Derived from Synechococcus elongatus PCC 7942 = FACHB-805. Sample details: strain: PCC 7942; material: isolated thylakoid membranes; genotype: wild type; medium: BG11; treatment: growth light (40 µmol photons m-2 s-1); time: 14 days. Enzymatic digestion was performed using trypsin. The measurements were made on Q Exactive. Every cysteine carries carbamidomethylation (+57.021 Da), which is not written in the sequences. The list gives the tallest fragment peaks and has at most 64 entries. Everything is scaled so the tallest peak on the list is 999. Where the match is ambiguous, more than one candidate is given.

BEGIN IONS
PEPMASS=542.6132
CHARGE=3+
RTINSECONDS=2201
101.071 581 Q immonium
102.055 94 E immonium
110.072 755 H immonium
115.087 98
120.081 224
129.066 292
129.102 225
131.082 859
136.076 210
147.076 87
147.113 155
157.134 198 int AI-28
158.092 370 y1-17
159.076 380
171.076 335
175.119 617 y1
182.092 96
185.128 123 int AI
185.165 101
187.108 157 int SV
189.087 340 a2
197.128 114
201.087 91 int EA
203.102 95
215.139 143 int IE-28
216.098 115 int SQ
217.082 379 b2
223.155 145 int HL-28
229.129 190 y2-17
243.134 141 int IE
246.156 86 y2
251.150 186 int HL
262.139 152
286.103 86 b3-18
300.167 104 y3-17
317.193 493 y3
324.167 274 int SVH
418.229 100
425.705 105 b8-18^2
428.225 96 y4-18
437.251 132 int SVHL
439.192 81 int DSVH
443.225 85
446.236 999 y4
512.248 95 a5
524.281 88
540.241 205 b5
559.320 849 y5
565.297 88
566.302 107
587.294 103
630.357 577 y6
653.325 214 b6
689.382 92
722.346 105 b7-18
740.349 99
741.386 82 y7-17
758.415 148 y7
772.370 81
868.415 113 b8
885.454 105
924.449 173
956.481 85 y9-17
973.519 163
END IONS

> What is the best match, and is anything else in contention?
TDSVHLSQQAIEAAR, confident, 99%

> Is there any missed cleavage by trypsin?
There are none.